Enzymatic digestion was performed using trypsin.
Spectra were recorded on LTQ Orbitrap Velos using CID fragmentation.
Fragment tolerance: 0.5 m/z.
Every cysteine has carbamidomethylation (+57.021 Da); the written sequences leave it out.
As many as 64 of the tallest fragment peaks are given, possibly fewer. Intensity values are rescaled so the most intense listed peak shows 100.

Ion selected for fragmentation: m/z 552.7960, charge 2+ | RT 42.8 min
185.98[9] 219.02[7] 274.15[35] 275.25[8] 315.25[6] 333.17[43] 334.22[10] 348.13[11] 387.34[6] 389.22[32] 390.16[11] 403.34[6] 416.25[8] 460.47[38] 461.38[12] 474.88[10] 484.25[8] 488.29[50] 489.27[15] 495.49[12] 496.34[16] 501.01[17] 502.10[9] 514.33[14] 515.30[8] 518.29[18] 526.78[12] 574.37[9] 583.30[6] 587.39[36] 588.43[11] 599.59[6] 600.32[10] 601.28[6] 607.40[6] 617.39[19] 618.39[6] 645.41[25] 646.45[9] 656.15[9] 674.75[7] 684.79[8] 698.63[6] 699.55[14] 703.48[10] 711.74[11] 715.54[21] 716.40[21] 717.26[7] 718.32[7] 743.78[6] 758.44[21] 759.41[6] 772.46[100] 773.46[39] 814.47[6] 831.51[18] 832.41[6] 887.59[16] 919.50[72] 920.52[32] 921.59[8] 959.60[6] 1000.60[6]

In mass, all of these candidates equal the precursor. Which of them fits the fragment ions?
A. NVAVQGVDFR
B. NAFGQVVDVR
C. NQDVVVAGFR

Option B: NAFGQVVDVR.

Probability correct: 99%
What each peak is: b2 (185.98) | y2 (274.15) | b3-H2O (315.25) | b3 (333.17) | y3 (389.22) | b4 (390.16) | y8++ (460.47) | y4 (488.29) | y4 13C (489.27) | b5 (518.29) | y5 (587.39) | y5 13C (588.43) | b6-NH3 (600.32) | b6 (617.39) | b6 13C (618.39) | y6 (715.54) | b7 (716.40) | b7 13C (717.26) | y7 (772.46) | y7 13C (773.46) | b8-NH3 (814.47) | b8 (831.51) | b8 13C (832.41) | y8 (919.50) | y8 13C (920.52)